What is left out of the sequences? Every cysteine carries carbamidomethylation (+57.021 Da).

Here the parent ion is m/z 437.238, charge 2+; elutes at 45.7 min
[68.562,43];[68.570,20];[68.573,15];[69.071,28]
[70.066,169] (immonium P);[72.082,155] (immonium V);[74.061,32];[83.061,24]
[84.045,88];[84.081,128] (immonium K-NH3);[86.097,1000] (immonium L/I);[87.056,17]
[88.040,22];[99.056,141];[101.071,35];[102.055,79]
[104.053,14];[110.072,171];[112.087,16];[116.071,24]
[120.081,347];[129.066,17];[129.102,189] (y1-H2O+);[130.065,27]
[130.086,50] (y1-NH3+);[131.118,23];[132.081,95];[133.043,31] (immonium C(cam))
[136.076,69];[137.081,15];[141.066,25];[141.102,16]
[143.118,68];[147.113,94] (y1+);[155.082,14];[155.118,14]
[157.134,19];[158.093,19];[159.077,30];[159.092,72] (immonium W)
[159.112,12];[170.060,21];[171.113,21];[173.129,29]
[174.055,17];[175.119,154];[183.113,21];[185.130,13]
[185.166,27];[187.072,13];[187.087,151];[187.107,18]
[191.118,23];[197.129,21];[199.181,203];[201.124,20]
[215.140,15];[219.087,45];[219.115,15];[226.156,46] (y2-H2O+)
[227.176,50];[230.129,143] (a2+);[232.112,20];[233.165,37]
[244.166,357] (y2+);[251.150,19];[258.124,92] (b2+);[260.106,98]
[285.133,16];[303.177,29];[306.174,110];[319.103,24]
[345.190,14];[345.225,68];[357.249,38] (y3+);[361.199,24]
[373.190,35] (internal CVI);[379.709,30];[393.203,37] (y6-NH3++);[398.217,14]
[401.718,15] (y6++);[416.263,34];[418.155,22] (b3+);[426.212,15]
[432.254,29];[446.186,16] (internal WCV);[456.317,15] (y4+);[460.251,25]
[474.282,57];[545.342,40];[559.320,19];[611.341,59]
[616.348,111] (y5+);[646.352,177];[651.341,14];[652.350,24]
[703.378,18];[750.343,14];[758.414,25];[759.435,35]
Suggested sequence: AWCVIPK
Probability: 98%
Also possible: n/a
Modifications: only the fixed ones
Formula: C41H64N10O9S
Calculated mass: 872.4578 Da
Share of listed intensity explained: 44%
Cleavages seen: 6 of 6
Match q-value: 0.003
Source protein: FYVE, RhoGEF and PH domain-containing protein 4 (FGD4, Q96M96)
Location: 662-668
Organism: Homo sapiens
Measured neutral mass: 872.461 Da
Order not fixed by the main ion series: none
Likely co-fragmented peptide: LLSVDGIR [z=2] - 175.119 y1+; 227.176 b2+; 345.225 y3+; 460.251 y4+; 559.320 y5+; 646.352 y6+; 759.435 y7+

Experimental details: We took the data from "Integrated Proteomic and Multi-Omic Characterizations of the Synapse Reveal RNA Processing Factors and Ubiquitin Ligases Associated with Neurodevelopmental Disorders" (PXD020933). Organisms in this study: Homo sapiens and Mus musculus. Experimental condition: strain: hiPSC-derived induced neurons; material: induced neurons; time: 3 weeks; extract: postsynaptic density fraction. The enzyme used for digestion was trypsin. Precursors were fragmented using HCD; instrument: Q Exactive.